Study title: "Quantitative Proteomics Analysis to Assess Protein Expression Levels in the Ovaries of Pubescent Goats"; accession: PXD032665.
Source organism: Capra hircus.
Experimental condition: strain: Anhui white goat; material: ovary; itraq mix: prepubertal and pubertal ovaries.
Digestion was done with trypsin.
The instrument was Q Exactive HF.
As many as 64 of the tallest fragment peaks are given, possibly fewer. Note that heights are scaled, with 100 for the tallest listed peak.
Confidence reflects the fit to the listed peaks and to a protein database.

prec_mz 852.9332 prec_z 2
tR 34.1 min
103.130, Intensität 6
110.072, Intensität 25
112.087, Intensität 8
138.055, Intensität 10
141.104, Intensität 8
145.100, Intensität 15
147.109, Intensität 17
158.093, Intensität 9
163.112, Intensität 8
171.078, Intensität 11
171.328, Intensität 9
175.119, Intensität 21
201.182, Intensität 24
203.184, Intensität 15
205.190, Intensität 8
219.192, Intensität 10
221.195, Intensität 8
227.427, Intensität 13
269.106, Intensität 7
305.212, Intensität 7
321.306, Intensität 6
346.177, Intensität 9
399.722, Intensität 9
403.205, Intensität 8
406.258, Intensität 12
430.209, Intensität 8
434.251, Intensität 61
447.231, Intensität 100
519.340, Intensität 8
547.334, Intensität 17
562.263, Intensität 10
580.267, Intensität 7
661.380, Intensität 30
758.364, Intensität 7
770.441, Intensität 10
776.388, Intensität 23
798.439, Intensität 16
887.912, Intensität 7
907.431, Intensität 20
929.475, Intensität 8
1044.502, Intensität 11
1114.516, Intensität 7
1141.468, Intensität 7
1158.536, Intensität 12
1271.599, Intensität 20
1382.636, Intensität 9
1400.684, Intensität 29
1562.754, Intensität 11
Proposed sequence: (+304.21)-ELNHMLTDTGNR, probability 99%
Modifications: an iTRAQ 8-plex tag on the N-terminus | Chemical formula: C63[13C]7H117N22[15N]O24S | Calculated mass: 1703.8568 Da | Precursor error: -2.9 ppm | Matched intensity: 63% | Bonds covered: 9 of 11 | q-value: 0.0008
Explained peaks: y1+ 175.119, y3+ 346.177, y4+ 447.231, y5+ 562.263, y7+ 776.388, y8+ 907.431, y9+ 1044.502, y10+ 1158.536, y11+ 1271.599, b1+ 434.251, b2+ 547.334, b3+ 661.380, b4+ 798.439, b5+ 929.475, y1-NH3+ 158.093, y4-NH3+ 430.209, y7-H2O+ 758.364, a1+ 406.258, a2+ 519.340, a4+ 770.441, internal-HM 269.106, Imm-H 110.072, Imm-R-NH3 112.087, tag ion 305.212